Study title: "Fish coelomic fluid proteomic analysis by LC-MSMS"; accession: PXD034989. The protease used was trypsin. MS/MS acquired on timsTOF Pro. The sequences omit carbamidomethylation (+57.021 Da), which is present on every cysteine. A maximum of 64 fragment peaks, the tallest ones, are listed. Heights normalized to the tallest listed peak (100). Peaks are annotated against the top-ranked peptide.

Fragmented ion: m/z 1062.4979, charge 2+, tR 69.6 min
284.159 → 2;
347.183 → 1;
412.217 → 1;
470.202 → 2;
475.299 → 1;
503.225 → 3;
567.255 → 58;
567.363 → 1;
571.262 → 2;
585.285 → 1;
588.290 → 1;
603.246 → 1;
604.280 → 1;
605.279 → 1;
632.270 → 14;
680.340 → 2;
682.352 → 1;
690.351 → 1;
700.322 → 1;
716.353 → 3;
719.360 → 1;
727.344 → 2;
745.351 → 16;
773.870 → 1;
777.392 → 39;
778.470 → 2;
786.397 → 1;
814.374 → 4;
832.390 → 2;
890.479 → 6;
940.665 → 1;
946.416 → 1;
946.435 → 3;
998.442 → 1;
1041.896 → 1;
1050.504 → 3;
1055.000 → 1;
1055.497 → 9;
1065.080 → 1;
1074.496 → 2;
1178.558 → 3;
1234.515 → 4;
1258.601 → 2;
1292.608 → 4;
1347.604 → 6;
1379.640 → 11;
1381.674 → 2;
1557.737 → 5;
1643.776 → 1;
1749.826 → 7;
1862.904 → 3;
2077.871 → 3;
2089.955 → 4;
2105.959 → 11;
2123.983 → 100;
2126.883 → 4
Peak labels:
mz,ion
2123.983,precursor
567.255,y4
777.392,y6
745.351,b6
632.270,b5
1379.640,y11
1749.826,y14
890.479,y7
1347.604,b11
1557.737,b13
814.374,b7-18
1234.515,b10
1292.608,y10
503.225,b4
1178.558,y9
1050.504,y8
1862.904,y15
946.435,b8
1074.496,b9
727.344,b6-18
680.340,y5
470.202,y3
832.390,b7
Top candidate: TCIQEISNQCLPLPCYK (secure, 99%)
Chemical formula: C90H146N24O29S3; Precursor error: -1.8 ppm; Explained intensity: 81%; Bond coverage: 13 of 16; Order not fixed by the main ion series: T1-C2, C15-K17